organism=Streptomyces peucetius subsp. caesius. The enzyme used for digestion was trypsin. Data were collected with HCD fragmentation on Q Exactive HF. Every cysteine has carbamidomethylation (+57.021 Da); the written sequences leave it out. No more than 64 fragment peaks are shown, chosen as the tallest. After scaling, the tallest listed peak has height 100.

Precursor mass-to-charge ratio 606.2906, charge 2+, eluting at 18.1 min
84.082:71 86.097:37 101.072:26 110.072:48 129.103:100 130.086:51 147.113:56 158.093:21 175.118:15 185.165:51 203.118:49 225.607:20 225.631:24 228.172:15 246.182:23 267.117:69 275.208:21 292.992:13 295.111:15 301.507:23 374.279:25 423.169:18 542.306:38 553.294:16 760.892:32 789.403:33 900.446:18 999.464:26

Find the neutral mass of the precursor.
Mass (neutral) 1210.567 Da, computed as (m/z − 1.00728) × 2.

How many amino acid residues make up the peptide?
10 residues in total.

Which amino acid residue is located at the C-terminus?
Lysine (K).

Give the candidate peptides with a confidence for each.
#1 M[Oxidation]FQNADDVKK (0.99)

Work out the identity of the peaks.
imm. K-17	84.082
imm. Q	101.072
y1-18	129.103
y1-17	130.086
y1	147.113
a2	267.117
y2	275.208
b2	295.111
y3	374.279
b3	423.169
y7	789.403
y8-17	900.446

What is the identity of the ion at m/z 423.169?
The peak at m/z 423.169 comes from b3, that is, the first 3 residues (MFQ), charge 1+.

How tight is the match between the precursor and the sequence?
The mass error is +1.2 ppm, as the calculated m/z is 606.2899.